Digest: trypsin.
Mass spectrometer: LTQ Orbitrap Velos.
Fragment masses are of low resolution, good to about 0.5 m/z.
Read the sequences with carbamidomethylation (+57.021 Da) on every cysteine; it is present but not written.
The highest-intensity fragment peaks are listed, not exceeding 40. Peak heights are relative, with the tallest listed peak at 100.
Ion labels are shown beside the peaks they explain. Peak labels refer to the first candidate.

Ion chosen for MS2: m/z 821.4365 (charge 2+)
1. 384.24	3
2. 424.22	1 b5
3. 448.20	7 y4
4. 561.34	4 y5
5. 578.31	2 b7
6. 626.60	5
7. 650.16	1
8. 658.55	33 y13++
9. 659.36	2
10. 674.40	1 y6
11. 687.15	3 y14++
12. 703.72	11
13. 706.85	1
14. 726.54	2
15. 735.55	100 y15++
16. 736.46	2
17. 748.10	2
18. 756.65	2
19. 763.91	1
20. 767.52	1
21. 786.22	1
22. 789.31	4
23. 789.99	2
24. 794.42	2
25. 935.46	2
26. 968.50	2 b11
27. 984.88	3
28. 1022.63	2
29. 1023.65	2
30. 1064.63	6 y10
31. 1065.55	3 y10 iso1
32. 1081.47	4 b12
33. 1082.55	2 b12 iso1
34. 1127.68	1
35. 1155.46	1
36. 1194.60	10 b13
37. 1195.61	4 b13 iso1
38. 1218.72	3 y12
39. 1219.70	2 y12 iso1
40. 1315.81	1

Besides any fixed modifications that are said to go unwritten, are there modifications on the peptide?
Yes. The peptide carries the following: oxidation on M16.

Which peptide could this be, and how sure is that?
GDPGPPGPPPVILPGM(ox)K (prob. 98%)

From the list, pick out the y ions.
y4, y5, y6, y10, y12, y13, y14 and y15.

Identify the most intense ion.
The peak at m/z 735.55 is assigned to y15++, which represents the last 15 residues (PGPPGPPPVILPGMK), charge 2+.